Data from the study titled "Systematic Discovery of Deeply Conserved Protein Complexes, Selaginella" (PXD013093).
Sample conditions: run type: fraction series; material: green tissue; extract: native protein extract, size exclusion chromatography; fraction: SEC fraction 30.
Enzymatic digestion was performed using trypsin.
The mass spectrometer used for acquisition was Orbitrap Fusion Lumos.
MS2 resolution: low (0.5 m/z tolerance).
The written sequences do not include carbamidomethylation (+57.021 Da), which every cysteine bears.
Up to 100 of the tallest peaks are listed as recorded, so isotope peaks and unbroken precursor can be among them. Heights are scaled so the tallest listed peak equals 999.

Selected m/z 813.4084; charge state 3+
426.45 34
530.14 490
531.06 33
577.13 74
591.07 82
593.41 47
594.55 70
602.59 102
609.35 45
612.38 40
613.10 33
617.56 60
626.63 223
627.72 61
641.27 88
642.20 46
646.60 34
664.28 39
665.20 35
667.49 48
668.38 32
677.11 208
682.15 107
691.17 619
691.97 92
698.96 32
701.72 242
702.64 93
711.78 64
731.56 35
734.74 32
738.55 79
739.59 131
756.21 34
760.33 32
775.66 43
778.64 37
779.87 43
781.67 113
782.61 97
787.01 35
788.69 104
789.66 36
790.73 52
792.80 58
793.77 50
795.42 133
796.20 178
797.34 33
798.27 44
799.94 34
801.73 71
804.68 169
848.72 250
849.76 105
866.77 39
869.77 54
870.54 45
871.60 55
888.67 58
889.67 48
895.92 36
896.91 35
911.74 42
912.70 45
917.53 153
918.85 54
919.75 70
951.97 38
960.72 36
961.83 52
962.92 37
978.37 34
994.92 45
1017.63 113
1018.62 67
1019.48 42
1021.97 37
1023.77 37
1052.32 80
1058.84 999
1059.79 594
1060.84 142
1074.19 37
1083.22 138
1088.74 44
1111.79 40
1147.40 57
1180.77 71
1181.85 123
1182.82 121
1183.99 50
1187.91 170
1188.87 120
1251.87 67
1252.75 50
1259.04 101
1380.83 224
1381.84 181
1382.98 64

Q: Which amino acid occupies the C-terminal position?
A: Lysine, symbol K.

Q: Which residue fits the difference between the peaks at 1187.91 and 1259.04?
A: The residue mass of alanine (A) is 71.04, which matches the gap of 71.13.

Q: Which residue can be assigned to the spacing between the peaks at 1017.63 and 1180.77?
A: That is a gap of 163.14, so it matches tyrosine (Y) (residue mass 163.06).

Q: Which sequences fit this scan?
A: {"FDAM(ox)HAVTGAYAEPIFVDVLGAK": "99%"}

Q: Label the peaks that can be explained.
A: y10 = 1058.84; b13++ = 691.17; y10 isotope = 1059.79; y10++ = 530.14; y8 = 848.72; y7 = 701.72; b13 = 1380.83; b12++ = 626.63; b13 isotope = 1381.84; b15++ = 796.20; y11 = 1187.91; b14++ = 739.59; y11 isotope = 1188.87; b10 = 1017.63; b13-H2O++ = 682.15; y8 isotope = 849.76; y6 = 602.59; y12 = 1259.04; y7 isotope = 702.64; b11++ = 591.07; b11 = 1180.77; y11++ = 594.55; b10 isotope = 1018.62; b12 = 1251.87; b8-H2O = 871.60; y9 = 961.83; b12 isotope = 1252.75; y21++ = 1088.74; y15++ = 775.66; y9 isotope = 962.92

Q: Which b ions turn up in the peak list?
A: b10, b11, b12, b13, b14 and b15.

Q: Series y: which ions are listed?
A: y6, y7, y8, y9, y10, y11, y12, y15 and y21.

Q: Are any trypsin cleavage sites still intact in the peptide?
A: Zero missed sites.